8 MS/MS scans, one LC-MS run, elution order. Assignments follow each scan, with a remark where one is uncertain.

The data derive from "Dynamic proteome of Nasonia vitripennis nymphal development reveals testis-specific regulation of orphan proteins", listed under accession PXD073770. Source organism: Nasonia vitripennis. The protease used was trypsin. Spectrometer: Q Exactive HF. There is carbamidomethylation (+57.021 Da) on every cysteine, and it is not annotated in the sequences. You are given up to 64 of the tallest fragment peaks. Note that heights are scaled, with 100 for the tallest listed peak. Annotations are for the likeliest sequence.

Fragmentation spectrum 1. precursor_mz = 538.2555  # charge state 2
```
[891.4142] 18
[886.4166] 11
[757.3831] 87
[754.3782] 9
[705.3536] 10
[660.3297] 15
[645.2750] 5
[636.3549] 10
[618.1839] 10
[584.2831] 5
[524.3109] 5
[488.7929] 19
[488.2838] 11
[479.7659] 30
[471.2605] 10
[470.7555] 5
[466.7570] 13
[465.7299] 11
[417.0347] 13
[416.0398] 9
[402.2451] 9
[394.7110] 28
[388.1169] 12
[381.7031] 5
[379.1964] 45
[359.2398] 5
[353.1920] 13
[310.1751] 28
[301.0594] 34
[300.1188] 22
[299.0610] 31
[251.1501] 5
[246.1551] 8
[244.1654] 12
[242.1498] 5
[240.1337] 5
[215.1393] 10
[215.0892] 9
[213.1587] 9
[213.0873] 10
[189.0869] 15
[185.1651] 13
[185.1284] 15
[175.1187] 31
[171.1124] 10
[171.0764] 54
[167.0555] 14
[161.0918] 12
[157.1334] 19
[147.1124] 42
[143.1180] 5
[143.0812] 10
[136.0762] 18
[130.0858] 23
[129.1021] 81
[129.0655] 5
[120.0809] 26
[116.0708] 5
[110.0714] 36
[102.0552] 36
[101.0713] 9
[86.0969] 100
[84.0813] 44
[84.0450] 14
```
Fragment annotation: 84.05 [imm(E-H2O)] | 86.10 [imm(L/I)] | 102.06 [imm(E)] | 161.09 [a2] | 171.08 [b2-H2O] | 175.12 [y1] | 189.09 [b2] | 246.16 [y2] | 300.12 [b3-H2O] | 359.24 [y3] | 379.20 [y7^2] | 471.26 [y4-NH3] | 488.28 [y4] | 660.33 [y6] | 757.38 [y7]
Candidates:
- STEPGDEIAR with an M+1 precursor [99%]
Chemical formula: C43H71N13O19
Explained intensity: 37%
Species: Nasonia vitripennis

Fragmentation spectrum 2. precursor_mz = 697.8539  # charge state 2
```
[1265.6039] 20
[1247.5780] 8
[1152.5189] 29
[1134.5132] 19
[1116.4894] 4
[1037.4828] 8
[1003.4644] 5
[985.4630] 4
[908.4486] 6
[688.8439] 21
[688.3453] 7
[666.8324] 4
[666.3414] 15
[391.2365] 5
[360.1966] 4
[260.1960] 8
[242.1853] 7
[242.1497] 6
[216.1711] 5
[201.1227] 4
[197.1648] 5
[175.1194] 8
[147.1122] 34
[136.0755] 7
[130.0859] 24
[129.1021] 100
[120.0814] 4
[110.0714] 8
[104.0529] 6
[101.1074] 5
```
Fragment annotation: 101.11 [a1] | 104.05 [imm(M)] | 129.10 [y1-H2O] | 130.09 [y1-NH3] | 147.11 [y1] | 242.19 [b2] | 260.20 [y2] | 391.24 [y3] | 666.34 [y6] | 688.35 [precursor-H2O^2] | 688.84 [precursor-NH3^2] | 908.45 [y8] | 985.46 [b9-H2O] | 1003.46 [b9] | 1037.48 [y9] | 1116.49 [b10-H2O] | 1134.51 [b10] | 1152.52 [y10] | 1247.58 [b11] | 1265.60 [y11]
Candidates:
- KLDENQTSSMIK with an M+1 precursor [99%]
Chemical formula: C57H100N16O22S
Explained intensity: 86%
Species: Nasonia vitripennis

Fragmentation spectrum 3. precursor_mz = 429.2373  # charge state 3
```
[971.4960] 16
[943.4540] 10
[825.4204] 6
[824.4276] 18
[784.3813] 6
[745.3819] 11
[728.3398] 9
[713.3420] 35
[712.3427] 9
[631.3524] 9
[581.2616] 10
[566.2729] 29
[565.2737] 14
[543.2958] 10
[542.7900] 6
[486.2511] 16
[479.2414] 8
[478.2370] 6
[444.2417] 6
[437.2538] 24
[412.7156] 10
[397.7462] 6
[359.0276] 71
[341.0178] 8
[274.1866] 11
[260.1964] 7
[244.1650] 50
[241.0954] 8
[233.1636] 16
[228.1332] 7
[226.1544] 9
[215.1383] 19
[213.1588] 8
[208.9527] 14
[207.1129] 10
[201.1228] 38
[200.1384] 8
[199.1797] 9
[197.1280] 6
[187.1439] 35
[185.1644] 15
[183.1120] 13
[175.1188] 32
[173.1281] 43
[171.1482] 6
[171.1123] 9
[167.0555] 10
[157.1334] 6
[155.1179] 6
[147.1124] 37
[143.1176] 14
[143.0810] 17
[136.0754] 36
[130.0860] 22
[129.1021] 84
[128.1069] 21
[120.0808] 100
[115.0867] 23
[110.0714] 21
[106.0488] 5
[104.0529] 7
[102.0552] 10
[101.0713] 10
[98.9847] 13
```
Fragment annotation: 102.06 [imm(E)] | 110.07 [imm(H)] | 120.08 [imm(F)] | 129.10 [y1-H2O] | 130.09 [y1-NH3] | 147.11 [y1] | 173.13 [a2] | 183.11 [b2-H2O] | 201.12 [b2] | 226.15 [y2-H2O] | 244.17 [y2] | 412.72 [y8^2] | 444.24 [y4] | 486.25 [y9^2] | 542.79 [y10^2] | 543.30 [y10^2 iso1] | 824.43 [y8] | 971.50 [y9]
Candidates:
- VTLFSGHVAEPK with an M+1 precursor [99%]
Chemical formula: C59H93N15O17
Explained intensity: 44%
Species: Nasonia vitripennis

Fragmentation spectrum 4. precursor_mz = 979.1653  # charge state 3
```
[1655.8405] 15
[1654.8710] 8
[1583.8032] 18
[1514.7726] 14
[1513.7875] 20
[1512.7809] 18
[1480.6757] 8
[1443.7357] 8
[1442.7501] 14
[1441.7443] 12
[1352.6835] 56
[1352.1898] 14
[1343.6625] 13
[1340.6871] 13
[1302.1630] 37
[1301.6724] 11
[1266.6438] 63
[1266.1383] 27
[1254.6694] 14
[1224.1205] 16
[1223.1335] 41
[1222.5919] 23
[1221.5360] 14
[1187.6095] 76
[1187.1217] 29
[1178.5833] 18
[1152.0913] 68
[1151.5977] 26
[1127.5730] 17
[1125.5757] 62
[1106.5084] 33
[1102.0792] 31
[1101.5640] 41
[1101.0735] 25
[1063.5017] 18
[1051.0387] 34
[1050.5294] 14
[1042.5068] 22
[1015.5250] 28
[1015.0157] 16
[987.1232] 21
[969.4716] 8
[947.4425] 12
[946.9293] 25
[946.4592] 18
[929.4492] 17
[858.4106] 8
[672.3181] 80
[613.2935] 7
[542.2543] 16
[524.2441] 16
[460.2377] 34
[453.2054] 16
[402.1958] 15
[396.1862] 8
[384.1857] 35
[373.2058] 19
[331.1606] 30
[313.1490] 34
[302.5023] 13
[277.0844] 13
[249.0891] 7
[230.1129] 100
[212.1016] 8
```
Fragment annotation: 212.10 [b2-H2O] | 230.11 [b2] | 313.15 [b3-H2O] | 331.16 [b3] | 373.21 [y3] | 384.19 [b4-H2O] | 402.20 [b4] | 460.24 [y4] | 542.25 [b6-H2O] | 613.29 [b7-H2O] | 672.32 [y6] | 858.41 [y8] | 929.45 [y9] | 1015.02 [y21^2] | 1015.53 [y21^2 iso1] | 1050.53 [y22^2] | 1051.04 [y22^2 iso1] | 1101.07 [y23^2] | 1125.58 [y11] | 1151.60 [y24^2] | 1152.09 [y24^2 iso1] | 1178.58 [y25-NH3^2] | 1187.12 [y25^2] | 1266.14 [y27^2] | 1266.64 [y27^2 iso1] | 1301.67 [y28^2] | 1302.16 [y28^2 iso1] | 1340.69 [y13] | 1343.66 [y29-NH3^2] | 1352.19 [y29^2] | 1352.68 [y29^2 iso1] | 1441.74 [y14] | 1442.75 [y14 iso1] | 1512.78 [y15] | 1513.79 [y15 iso1] | 1583.80 [y16] | 1654.87 [y17]
Candidates:
- TQTASAATTAATTTAAATSKPVASVPDSPEK with an M+3 precursor [99%]
Chemical formula: C122H206N34O49
Explained intensity: 66%
Species: Nasonia vitripennis

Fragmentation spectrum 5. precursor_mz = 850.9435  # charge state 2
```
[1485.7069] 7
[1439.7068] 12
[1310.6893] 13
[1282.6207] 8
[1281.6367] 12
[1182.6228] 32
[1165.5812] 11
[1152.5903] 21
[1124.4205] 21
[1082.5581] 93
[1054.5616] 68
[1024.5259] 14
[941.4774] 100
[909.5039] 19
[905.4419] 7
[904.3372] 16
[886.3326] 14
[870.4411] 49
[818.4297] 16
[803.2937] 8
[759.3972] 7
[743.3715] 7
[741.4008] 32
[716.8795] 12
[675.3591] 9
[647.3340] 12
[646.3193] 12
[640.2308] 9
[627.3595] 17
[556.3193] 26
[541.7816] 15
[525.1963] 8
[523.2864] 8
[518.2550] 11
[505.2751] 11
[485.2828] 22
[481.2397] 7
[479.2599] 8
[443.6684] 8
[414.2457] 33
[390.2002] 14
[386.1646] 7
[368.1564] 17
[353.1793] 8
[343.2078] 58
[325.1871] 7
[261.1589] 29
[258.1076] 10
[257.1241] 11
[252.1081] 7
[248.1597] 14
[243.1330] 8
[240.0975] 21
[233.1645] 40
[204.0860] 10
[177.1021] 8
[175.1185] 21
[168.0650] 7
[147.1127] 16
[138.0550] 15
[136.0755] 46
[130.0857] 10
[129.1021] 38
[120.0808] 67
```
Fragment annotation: 120.08 [imm(F)] | 175.12 [y1] | 233.16 [a2] | 240.10 [internal EQ-H2O] | 243.13 [internal LE] | 257.12 [internal QQ] | 258.11 [internal EQ] | 261.16 [b2] | 343.21 [y3] | 368.16 [internal EQQ-H2O] | 386.16 [internal EQQ] | 390.20 [b3] | 414.25 [y4] | 485.28 [y5] | 518.26 [b4] | 556.32 [y6] | 627.36 [y7] | 646.32 [b5] | 647.33 [y13-NH3^2] | 741.40 [y8] | 759.40 [b6] | 870.44 [y9] | 941.48 [y10] | 1054.56 [y11] | 1165.58 [y12-NH3] | 1182.62 [y12] | 1310.69 [y13] | 1439.71 [y14]
Candidates:
- FLEQQLAENAAAAPAR with an M+1 precursor [99%]
Chemical formula: C74H118N22O24
Explained intensity: 58%
Species: Nasonia vitripennis

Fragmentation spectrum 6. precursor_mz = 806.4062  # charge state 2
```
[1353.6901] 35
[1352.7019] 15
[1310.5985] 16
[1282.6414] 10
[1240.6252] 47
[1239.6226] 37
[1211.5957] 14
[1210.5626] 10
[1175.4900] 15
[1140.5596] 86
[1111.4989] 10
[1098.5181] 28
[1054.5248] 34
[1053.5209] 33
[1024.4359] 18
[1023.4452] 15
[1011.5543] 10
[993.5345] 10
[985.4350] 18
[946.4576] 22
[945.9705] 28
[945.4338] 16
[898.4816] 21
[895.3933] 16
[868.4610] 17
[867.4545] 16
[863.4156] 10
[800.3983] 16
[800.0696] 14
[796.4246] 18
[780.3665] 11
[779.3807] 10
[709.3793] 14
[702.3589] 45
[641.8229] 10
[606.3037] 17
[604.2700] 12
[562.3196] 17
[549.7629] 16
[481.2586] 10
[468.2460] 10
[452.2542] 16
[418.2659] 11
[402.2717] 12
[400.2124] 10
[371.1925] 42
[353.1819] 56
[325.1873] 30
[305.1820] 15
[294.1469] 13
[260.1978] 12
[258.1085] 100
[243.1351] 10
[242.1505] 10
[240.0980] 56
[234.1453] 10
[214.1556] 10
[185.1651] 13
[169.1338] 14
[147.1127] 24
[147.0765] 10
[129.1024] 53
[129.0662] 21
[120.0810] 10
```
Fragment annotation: 120.08 [imm(F)] | 129.10 [y1-H2O] | 147.11 [y1] | 214.16 [internal QI-CO] | 234.15 [y2] | 240.10 [b2-H2O] | 242.15 [internal QI] | 258.11 [b2] | 305.18 [y3] | 353.18 [b3-H2O] | 371.19 [b3] | 418.27 [y4] | 452.25 [b4-H2O] | 562.32 [y6] | 796.42 [y8] | 867.45 [y9] | 868.46 [y9 iso1] | 1053.52 [y11] | 1054.52 [y11 iso1] | 1140.56 [y12] | 1239.62 [y13] | 1240.63 [y13 iso1] | 1352.70 [y14]
Candidates:
- EQIVSGEASFGSLASK with an M+2 precursor [99%]
Chemical formula: C69H112N18O26
Explained intensity: 53%
Species: Nasonia vitripennis

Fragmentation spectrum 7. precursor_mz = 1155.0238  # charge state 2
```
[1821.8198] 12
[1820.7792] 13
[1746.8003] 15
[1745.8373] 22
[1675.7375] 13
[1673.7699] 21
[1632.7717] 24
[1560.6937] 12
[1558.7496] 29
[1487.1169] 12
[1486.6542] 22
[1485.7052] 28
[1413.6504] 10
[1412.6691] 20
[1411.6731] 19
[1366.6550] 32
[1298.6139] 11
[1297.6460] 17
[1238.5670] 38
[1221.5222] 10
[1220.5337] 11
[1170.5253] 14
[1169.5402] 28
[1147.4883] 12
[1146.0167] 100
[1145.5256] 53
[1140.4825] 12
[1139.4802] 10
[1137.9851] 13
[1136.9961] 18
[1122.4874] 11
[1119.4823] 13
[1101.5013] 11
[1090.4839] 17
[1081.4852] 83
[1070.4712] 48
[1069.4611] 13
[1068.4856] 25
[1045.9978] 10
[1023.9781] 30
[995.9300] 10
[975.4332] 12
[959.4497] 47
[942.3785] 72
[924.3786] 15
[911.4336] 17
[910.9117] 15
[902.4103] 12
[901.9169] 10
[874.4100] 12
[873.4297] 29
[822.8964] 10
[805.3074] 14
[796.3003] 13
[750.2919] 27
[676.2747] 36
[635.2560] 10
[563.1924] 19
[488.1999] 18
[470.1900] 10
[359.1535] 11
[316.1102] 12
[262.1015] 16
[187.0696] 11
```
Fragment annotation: 187.07 [internal GE] | 262.10 [y2] | 316.11 [internal GEE] | 359.15 [b4] | 470.19 [b5-H2O] | 488.20 [b5] | 563.19 [y5] | 635.26 [b6] | 676.27 [y6] | 750.29 [b7] | 805.31 [y7] | 873.43 [b15^2] | 901.92 [y15-H2O^2] | 902.41 [y15-NH3^2] | 910.91 [y15^2] | 924.38 [y8-H2O] | 942.38 [y8] | 959.45 [b17^2] | 975.43 [y16^2] | 1023.98 [b18^2] | 1068.49 [y18^2] | 1070.47 [y9] | 1081.49 [b19^2] | 1122.49 [b10-NH3] | 1139.48 [b10] | 1140.48 [b10 iso1] | 1145.53 [precursor-H2O^2] | 1146.02 [precursor-NH3^2] | 1169.54 [y10] | 1221.52 [b11-NH3] | 1238.57 [b11] | 1297.65 [y11] | 1366.66 [b12] | 1411.67 [y12] | 1412.67 [y12 iso1] | 1485.71 [b13-H2O] | 1558.75 [y13] | 1632.77 [b14] | 1673.77 [y14] | 1745.84 [b15]
Candidates:
- ATGEEFDFNKVKHELGDEDQ with an M+1 precursor [99%]
Chemical formula: C99H146N26O38
Explained intensity: 77%

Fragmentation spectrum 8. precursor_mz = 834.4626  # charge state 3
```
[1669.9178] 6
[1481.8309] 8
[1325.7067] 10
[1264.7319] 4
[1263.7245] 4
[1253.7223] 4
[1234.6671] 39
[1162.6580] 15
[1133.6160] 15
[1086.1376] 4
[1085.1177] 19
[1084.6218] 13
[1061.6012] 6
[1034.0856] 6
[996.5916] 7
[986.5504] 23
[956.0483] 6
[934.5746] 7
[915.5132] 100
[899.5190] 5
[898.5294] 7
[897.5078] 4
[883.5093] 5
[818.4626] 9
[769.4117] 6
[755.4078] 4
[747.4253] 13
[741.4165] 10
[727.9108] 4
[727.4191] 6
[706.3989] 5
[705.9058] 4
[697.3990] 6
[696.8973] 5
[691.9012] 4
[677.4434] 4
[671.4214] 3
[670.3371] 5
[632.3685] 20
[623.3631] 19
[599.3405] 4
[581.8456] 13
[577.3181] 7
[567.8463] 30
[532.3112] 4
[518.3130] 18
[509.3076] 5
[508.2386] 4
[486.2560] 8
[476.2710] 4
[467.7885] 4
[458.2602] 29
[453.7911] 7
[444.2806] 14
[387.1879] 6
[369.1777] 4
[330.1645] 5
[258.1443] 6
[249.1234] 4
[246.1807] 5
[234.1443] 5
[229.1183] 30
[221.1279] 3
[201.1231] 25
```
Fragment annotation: none
Candidates: none found